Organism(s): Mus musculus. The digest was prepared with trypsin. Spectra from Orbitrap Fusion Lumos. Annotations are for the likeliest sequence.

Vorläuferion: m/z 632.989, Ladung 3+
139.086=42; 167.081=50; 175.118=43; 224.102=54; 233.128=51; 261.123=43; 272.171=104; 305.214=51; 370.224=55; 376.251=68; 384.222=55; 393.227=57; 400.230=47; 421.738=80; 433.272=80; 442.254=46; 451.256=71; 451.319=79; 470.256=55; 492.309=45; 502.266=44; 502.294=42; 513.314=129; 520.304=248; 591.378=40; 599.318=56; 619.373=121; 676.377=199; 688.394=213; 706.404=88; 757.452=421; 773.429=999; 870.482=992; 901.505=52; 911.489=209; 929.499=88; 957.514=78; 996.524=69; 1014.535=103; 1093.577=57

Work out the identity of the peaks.
175.118 is y1 +R | 272.171 is y2 +P | 400.230 is y3 +Q | 513.314 is y4 +L | 676.377 is y5 +Y | 773.429 is y6 +P | 870.482 is y7 +P | 957.514 is y8 +S | 1014.535 is y9 +G | 376.251 is b1 +[TMTpro]-A | 433.272 is b2 +G | 520.304 is b3 +S | 619.373 is b4 +V | 470.256 is y8-H2O++ | 996.524 is y9-H2O | 1093.577 is y10-H2O | 502.294 is b3-H2O | 688.394 is b5-H3PO4 | 929.499 is b8-H3PO4 | 492.309 is a3 | 591.378 is a4 | 233.128 is int PY-CO | 261.123 is int PY | 502.266 is int PYLQ | 599.318 is int PPYLQ | 305.214 is intact tag

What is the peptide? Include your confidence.
[TMTpro]-AGSVS[Phospho]PGSPPYLQPR
Conf.: probable, 90%
Alternative assignments: [TMTpro]-AGSVSPGS[Phospho]PPYLQPR (unlikely, 10%)

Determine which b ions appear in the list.
b1, b2, b3 and b4.

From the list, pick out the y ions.
y1, y2, y3, y4, y5, y6, y7, y8 and y9.